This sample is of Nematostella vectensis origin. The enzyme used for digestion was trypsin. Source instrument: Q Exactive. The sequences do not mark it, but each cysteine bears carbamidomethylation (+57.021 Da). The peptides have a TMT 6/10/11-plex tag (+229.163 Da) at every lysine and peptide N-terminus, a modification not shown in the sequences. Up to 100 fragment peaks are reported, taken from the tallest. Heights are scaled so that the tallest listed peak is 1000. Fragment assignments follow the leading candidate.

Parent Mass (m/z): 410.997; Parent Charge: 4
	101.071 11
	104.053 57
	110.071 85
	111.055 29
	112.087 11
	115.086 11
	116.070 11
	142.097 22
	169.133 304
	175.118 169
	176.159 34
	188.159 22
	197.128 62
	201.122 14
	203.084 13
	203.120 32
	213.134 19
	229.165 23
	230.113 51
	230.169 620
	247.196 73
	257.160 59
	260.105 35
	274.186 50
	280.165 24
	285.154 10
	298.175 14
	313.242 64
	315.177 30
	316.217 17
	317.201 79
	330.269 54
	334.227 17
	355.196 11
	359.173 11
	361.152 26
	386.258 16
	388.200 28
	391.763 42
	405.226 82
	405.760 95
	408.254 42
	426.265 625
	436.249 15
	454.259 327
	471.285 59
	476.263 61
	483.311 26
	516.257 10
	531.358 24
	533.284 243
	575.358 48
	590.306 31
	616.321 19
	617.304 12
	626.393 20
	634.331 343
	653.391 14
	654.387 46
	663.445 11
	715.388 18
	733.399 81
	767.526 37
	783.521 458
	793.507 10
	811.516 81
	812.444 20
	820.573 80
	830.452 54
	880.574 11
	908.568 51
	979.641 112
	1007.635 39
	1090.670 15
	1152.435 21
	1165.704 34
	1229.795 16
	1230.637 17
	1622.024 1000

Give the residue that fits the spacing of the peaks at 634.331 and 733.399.
The spacing of 99.068 matches valine (V), whose residue mass is 99.068.

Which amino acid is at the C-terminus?
Arginine (R).

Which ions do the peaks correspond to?
175.118	y1 +R
274.186	y2 +V
405.226	y3 +M
476.263	y4 +A
533.284	y5 +G
634.331	y6 +T
733.399	y7 +V
830.452	y8 +P
317.201	b1 +S
454.259	b2 +H
811.516	b3 +K
908.568	b4 +P
1007.635	b5 +V
1165.704	b7 +TG
257.160	y2-NH3
388.200	y3-NH3
516.257	y5-NH3
616.321	y6-H2O
617.304	y6-NH3
715.388	y7-H2O
812.444	y8-H2O
436.249	b2-H2O
793.507	b3-H2O
1090.670	b6-H2O
426.265	a2
783.521	a3
880.574	a4
979.641	a5
169.133	PV-CO internal
197.128	PV internal
201.122	VT internal
203.084	AM internal
230.113	TGA internal
260.105	GAM internal
280.165	PVT-H2O internal
298.175	PVT internal
355.196	PVTG internal
359.173	GAMV internal
361.152	TGAM internal
104.053	immonium M
110.071	immonium H
112.087	immonium R-NH3
230.169	whole tag

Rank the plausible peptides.
1) SHKPVTGAMVR, 0.99

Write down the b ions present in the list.
b1, b2, b3, b4, b5 and b7.

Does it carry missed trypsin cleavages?
Zero missed sites.

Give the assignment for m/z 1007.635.
The signal at m/z 1007.635 corresponds to b5, namely the first 5 residues (SHKPV), charge 1+.